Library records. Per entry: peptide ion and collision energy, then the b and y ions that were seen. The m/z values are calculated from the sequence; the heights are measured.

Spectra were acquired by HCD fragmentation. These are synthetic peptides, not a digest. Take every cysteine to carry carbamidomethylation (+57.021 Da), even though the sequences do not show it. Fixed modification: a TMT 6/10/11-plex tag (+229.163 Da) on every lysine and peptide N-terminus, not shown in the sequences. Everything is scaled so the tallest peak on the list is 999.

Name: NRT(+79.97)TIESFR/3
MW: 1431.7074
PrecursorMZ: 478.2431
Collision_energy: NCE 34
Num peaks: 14
175.1190 619 y1
250.6608 549 b2(2+)
322.1874 100 y2
341.1678 589 b3(2+)
344.2131 110 b1
391.6916 60 b4(2+)
409.2194 619 y3
448.2336 90 b5(2+)
512.7549 180 b6(2+)
538.2620 999 y4
556.2709 110 b7(2+)
629.8052 40 b8(2+)
651.3461 430 y5
752.3937 619 y6

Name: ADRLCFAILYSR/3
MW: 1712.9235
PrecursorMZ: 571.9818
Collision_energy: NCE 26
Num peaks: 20
175.1190 689 y1
262.1510 60 y2
286.6713 260 b3(2+)
343.2133 100 b4(2+)
416.2343 260 b2
423.2287 110 b5(2+)
425.2143 230 y3
496.7629 200 b6(2+)
515.2629 70 y8(2+)
532.2814 230 b7(2+)
538.2984 529 y4
588.8235 599 b8(2+)
645.3655 999 b9(2+)
649.8555 400 y10(2+)
651.3824 380 y5
722.4196 400 y6
726.8972 819 b10(2+)
770.4132 729 b11(2+)
869.4880 230 y7
1142.6027 100 y9

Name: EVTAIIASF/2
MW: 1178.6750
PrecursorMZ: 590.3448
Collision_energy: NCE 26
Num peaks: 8
166.0863 130 y1
253.1183 260 y2
324.1554 40 y3
630.3660 240 b4
743.4501 999 b5
856.5341 440 b6
927.5712 320 b7
1014.6033 40 b8

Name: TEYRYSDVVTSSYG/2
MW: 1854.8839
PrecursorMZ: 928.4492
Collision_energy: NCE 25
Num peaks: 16
239.1026 180 y2
326.1347 90 y3
413.1667 70 y4
460.2605 270 b2
514.2144 140 y5
572.7772 719 b7(2+)
622.3115 200 b8(2+)
671.8456 420 b9(2+)
722.3695 420 b10(2+)
765.8855 370 b11(2+)
809.4016 979 b12(2+)
890.9332 999 b13(2+)
1144.5472 120 b7
1243.6156 70 b8
1342.6841 240 b9
1396.6379 80 y12

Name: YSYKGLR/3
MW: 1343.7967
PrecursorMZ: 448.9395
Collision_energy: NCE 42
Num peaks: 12
175.1190 999 y1
288.2030 50 y2
345.2245 140 y3
351.7448 20 y4(2+)
393.2336 300 b1
433.2765 20 y5(2+)
476.7925 90 y6(2+)
480.2656 370 b2
500.7970 170 b4(2+)
529.3077 260 b5(2+)
643.3289 70 b3
952.5778 10 y6

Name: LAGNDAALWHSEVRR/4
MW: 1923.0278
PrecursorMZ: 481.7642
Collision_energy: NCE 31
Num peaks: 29
175.1190 120 y1
215.6479 90 y3(2+)
261.8122 10 y6(3+)
323.6852 40 y5(2+)
323.8386 50 y7(3+)
343.2543 160 b1
361.5333 60 y8(3+)
385.2123 50 y9(3+)
392.2146 300 y6(2+)
408.8914 30 y10(3+)
414.2914 280 b2
430.2885 30 y3
447.2337 10 y11(3+)
471.3128 270 b3
485.2543 649 y7(2+)
541.7963 679 y8(2+)
559.3311 10 y4
577.3149 999 y9(2+)
585.3558 250 b4
612.8334 290 y10(2+)
646.3631 60 y5
670.3469 130 y11(2+)
683.3593 100 b11(2+)
700.3827 619 b5
727.3684 10 y12(2+)
771.4199 130 b6
783.4220 30 y6
842.4570 140 b7
955.5410 30 b8

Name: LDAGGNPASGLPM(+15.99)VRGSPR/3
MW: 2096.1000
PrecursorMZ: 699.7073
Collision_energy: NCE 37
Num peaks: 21
175.1190 160 y1
272.1717 110 y2
286.6668 20 y5(2+)
336.2010 60 y6(2+)
343.2543 130 b1
359.2037 30 y3
416.2252 160 y4
458.2812 380 b2
529.3184 120 b3
572.3263 20 y5
586.3398 160 b4
643.3613 310 b5
671.3947 20 y6
757.4042 999 b6
820.4203 10 y17(2+)
854.4570 30 b7
915.4829 10 y8
925.4941 60 b8
1012.5261 40 b9
1069.5476 90 b10
1182.6316 30 b11